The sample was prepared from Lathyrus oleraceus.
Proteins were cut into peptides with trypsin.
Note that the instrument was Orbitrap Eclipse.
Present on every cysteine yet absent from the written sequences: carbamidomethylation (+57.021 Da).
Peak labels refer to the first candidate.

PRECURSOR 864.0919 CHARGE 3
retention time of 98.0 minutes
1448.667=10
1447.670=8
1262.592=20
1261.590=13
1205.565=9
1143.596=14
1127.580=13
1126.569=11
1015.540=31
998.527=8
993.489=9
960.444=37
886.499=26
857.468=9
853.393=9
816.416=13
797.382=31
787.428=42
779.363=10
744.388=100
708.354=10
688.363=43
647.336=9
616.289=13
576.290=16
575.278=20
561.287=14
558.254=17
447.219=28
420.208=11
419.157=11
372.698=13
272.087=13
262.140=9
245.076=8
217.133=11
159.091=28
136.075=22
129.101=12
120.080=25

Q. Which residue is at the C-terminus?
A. Lysine (K).

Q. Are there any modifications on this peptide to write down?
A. None to report.

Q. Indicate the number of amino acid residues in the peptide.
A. The peptide has 22 residues.

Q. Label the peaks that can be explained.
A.
* 262.140 = y2+ +DK
* 447.219 = y4+ +GQ
* 575.278 = y5+ +Q
* 688.363 = y6+ +I
* 787.428 = y7+ +V
* 886.499 = y8+ +V
* 1015.540 = y9+ +E
* 1143.596 = y10+ +Q
* 797.382 = b7+
* 960.444 = b8+ +Y
* 1261.590 = b11+ +PFG
* 1447.670 = b12+ +W
* 129.101 = y1-H2O+
* 558.254 = y5-NH3+
* 1126.569 = y10-NH3+
* 779.363 = b7-H2O+
* 616.289 = internal-PFGWQ
* 120.080 = immonium F
* 136.075 = immonium Y
* 159.091 = immonium W
* 1127.580 = y10-NH3+ isotope
* 1262.592 = b11+ isotope
* 1448.667 = b12+ isotope

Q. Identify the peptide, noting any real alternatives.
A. KDGYSFVYPFGWQEVVIQGQDK, probability 99%

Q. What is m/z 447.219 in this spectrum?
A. What appears at m/z 447.219 is y4+, namely the last 4 residues (GQDK), charge 1+.

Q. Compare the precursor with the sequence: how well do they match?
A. Error 0.0 ppm vs. calculated m/z 864.0919.